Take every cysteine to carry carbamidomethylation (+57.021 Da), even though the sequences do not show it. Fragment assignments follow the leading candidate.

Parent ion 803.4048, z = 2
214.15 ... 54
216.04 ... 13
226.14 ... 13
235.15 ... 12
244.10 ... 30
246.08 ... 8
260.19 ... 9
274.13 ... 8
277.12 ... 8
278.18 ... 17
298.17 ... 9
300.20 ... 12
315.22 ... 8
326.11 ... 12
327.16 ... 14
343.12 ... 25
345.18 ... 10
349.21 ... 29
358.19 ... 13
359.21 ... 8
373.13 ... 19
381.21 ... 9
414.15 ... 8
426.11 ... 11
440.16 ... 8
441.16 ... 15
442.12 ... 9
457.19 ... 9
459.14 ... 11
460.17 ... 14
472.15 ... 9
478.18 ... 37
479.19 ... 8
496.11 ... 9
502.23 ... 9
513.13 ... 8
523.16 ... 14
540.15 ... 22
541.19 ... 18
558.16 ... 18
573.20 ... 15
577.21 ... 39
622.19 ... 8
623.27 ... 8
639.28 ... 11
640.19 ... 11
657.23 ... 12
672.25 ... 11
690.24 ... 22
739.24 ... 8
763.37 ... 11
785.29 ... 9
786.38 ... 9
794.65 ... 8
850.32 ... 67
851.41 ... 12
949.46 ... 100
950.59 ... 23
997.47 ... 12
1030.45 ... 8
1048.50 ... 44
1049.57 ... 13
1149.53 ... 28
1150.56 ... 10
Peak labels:
ion	m/z
b2	214.15
y2-H2O	260.19
y2	278.18
b3-NH3	326.11
b3	343.12
y3	349.21
b4-NH3	440.16
b4	457.19
y4-H2O	460.17
y4	478.18
y4 13C	479.19
b5-H2O	540.15
b5	558.16
y5	577.21
b6-H2O	639.28
b6	657.23
y6	690.24
b7-NH3	739.24
y7	850.32
y7 13C	851.41
y8	949.46
y8 13C	950.59
y9-H2O	1030.45
y9	1048.50
y9 13C	1049.57
y10	1149.53
y10 13C	1150.56
Sequence: VNENTVVCIVEAMK
Estimated confidence: high, 99%
Alternatives: n/a
Theoretical neutral mass: 1604.7902 Da
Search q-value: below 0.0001
Protein match: Biotin carboxyl carrier protein of acetyl-CoA carboxylase (accB, P49786)
Residues: 110-123
Measured neutral mass: 1604.795 Da
Order taken from the database: V1-N2, M13-K14

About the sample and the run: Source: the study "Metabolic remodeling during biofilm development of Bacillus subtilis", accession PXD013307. Sample organism: Bacillus subtilis subsp. subtilis NCIB 3610 = ATCC 6051 = DSM 10. Sample details: strain: NCIB 3610; material: pellicle biofilm cells; time: 28 h. The protein sample was treated with trypsin for digestion. Fragmentation | HCD. MS2 resolution: low (0.5 m/z tolerance).